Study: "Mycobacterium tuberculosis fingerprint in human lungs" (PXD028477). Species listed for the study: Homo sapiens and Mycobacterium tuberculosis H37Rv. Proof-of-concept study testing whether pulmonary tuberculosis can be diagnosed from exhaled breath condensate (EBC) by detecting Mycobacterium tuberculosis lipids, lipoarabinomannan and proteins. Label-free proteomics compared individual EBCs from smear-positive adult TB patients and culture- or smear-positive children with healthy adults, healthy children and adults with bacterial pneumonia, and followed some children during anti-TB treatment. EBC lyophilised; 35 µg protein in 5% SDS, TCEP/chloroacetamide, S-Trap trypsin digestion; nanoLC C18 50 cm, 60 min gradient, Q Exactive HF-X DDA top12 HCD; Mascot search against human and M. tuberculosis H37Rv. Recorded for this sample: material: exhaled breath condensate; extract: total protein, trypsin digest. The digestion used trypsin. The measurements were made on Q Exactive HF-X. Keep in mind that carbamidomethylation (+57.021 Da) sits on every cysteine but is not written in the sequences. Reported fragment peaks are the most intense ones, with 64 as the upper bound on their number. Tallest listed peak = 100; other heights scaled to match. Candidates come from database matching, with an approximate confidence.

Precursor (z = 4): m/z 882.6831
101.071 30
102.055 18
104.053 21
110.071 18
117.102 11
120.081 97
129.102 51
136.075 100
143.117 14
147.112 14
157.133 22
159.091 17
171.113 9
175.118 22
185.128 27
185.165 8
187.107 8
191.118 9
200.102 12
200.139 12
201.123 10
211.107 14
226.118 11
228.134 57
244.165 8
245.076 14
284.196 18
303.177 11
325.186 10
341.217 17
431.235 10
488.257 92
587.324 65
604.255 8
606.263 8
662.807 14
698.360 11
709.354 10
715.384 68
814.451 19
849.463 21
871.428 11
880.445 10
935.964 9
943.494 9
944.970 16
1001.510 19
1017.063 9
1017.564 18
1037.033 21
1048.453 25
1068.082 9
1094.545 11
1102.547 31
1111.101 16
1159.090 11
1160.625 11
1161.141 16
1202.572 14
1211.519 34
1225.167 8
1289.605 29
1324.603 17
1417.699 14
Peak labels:
immonium Q 101.071
immonium E 102.055
immonium M 104.053
immonium F 120.081
immonium Y 136.075
AI-CO internal 157.133
y1+ 175.118
AI internal 185.128
a2+ 200.139
LS internal 201.123
b2-NH3+ 211.107
b2+ 228.134
DE internal 245.076
y2+ 303.177
b3+ 341.217
y3+ 431.235
y4+ 488.257
y5+ 587.324
y6-NH3+ 698.360
y13++ 709.354
y6+ 715.384
y7+ 814.451
y16++ 880.445
y17-H2O++ 935.964
y8+ 943.494
y17++ 944.970
y18++ 1001.510
y19++ 1037.033
b9+ 1048.453
y20++ 1102.547
y21++ 1159.090
y11+ 1202.572
b10+ 1211.519
y12+ 1289.605
b11+ 1324.603
y13+ 1417.699
Putative peptide: VQLSNDFDEYIMAIEQTIKSGSDEVQVGQQR
Match confidence: confident
Modified residues: none; Formula: C150H239N41O55S; Monoisotopic mass: 3526.6886 Da; Matched intensity: 73%; Cleavages seen: 20 of 30; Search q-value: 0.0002; Species: Homo sapiens; Order not fixed by the main ion series: V1-Q2, S4-E9, Q16-I18, G21-D23